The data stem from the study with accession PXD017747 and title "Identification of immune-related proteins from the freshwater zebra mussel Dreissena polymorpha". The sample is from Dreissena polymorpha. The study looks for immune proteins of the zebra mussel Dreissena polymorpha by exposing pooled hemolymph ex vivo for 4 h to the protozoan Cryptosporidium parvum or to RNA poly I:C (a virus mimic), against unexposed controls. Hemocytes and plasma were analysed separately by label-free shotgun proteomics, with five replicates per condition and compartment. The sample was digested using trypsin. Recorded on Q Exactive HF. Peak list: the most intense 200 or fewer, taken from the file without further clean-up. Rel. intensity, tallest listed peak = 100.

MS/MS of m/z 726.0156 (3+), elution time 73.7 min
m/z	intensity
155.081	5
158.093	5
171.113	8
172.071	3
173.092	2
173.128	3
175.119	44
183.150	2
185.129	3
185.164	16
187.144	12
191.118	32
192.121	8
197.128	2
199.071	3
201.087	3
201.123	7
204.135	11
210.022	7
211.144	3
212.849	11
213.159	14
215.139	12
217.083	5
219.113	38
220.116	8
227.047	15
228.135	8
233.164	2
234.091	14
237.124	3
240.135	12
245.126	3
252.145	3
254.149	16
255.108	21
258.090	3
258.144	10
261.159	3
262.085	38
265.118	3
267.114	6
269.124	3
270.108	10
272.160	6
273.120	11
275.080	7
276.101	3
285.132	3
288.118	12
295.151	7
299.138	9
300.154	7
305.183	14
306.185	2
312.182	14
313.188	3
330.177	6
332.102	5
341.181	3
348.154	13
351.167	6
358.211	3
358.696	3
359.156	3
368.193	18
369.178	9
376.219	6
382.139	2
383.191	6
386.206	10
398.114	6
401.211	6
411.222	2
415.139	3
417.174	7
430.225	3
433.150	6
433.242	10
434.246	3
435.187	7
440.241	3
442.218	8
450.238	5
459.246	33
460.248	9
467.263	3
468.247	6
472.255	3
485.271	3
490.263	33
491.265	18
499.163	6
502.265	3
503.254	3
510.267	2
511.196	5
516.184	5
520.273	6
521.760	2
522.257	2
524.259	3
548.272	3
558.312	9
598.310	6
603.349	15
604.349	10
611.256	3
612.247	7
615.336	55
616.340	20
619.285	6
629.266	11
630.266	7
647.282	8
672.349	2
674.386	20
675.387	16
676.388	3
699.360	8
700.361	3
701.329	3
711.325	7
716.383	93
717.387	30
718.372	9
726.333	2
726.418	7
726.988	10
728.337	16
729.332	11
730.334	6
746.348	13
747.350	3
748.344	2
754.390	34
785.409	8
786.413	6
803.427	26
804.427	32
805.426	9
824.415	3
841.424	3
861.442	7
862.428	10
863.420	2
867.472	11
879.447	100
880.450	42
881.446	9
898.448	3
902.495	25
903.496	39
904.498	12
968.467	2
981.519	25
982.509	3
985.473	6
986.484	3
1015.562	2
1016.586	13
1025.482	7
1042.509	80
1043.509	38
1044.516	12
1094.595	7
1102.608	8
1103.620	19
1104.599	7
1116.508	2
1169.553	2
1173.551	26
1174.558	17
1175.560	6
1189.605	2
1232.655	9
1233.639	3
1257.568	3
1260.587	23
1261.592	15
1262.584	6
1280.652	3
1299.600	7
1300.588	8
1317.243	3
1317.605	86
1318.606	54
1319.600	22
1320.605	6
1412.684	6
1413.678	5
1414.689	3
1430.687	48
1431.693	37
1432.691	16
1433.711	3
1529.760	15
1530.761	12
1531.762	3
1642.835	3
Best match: TC[+57.0215]NGTLVLGSMYYTGVFHR (confidence 99%)
Monoisotopic mass: 2175.0241 Da | Intensity explained: 59% | Bonds covered: 15 of 18 | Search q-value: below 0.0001 | Precursor neutral mass: 2175.025 Da
Marked peaks:
mz,ion
158.093,y1-NH3
171.113,int LG
172.071,int NG
175.119,y1
185.164,int LV-CO
187.144,int TL-CO
197.128,int TL-H2O
213.159,int LV
215.139,int TL
234.091,a2
237.124,int YT-CO
240.135,int LGS-H2O
254.149,int GTL-H2O
255.108,int NGT-H2O
258.090,int GSM-H2O
258.144,int LGS
262.085,b2
265.118,int YT
272.160,int GTL
273.120,int NGT
275.080,int C[+57.0215]N
276.101,int GSM
285.132,int FH
295.151,y2-NH3
332.102,int C[+57.0215]NG
358.696,y6(2+)
386.206,int NGTL
415.139,b4-H2O
433.150,b4
442.218,y3-NH3
459.246,y3
460.248,y3 iso1
516.184,b5-H2O
521.760,y8(2+)
558.312,y4
598.310,y5-NH3
615.336,y5
616.340,y5 iso1
619.285,a6
629.266,b6-H2O
630.266,b6-H2O iso1
647.282,b6
699.360,y6-NH3
700.361,y6-NH3 iso1
716.383,y6
717.387,y6 iso1
728.337,b7-H2O
746.348,b7
747.350,b7 iso1
841.424,b8-H2O
861.442,y7-H2O
862.428,y7-NH3
879.447,y7
880.450,y7 iso1
881.446,y7 iso2
898.448,b9-H2O
985.473,b10-H2O
986.484,b10-H2O iso1
1025.482,y8-NH3
1042.509,y8
1043.509,y8 iso1
1044.516,y8 iso2
1116.508,b11-H2O
1173.551,y9
1174.558,y9 iso1
1175.560,y9 iso2
1260.587,y10
1261.592,y10 iso1
1299.600,y11-H2O
1300.588,y11-NH3
1317.605,y11
1318.606,y11 iso1
1319.600,y11 iso2
1320.605,y11 iso3
1412.684,y12-H2O
1413.678,y12-H2O iso1
1414.689,y12-H2O iso2
1430.687,y12
1431.693,y12 iso1
1432.691,y12 iso2
1529.760,y13
1530.761,y13 iso1
1531.762,y13 iso2
1642.835,y14
Further peaks fit a co-eluting peptide: FAESLVEAIGGATGK, 2+, precursor 725.38. Ions: y2 204.135, b2 219.113, y3 305.183, b3 348.154, y4 376.219, y5 433.242, b4 435.187, y6 490.263, b5 548.272, y7 603.349, y8 674.386, y9 803.427, y10 902.495, y12 1102.608